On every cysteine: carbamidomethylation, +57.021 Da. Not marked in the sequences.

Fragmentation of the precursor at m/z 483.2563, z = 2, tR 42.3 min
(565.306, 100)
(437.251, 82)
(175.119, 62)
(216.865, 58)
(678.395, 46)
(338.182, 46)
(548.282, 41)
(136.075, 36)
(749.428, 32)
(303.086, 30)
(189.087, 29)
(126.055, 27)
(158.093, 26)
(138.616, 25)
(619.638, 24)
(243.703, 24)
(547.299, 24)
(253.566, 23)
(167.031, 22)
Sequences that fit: {"ESALQVYR": "99%"}
Mods: none; Theoretical neutral mass: 964.4978 Da; Precursor error: +0.3 ppm; Intensity explained: 69%; Bonds covered: 6 of 7; Residues the ladder does not order: E1-S2
Annotated peaks:
(565.306, 100) "y4"
(437.251, 82) "y3"
(175.119, 62) "y1"
(216.865, 58) "n/a"
(678.395, 46) "y5"
(338.182, 46) "y2"
(548.282, 41) "y4-17"
(136.075, 36) "imm(Y)"
(749.428, 32) "y6"
(303.086, 30) "n/a"
(189.087, 29) "a2"
(126.055, 27) "n/a"
(158.093, 26) "y1-17"
(138.616, 25) "n/a"
(619.638, 24) "n/a"
(243.703, 24) "n/a"
(547.299, 24) "y4-18"
(253.566, 23) "n/a"
(167.031, 22) "n/a"

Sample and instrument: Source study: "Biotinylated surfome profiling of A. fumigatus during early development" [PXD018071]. Sample species: Aspergillus fumigatus CEA10. The sample: strain: CEA10; extract: SDS buffer extract. The protease used was trypsin. The instrument was Q Exactive HF.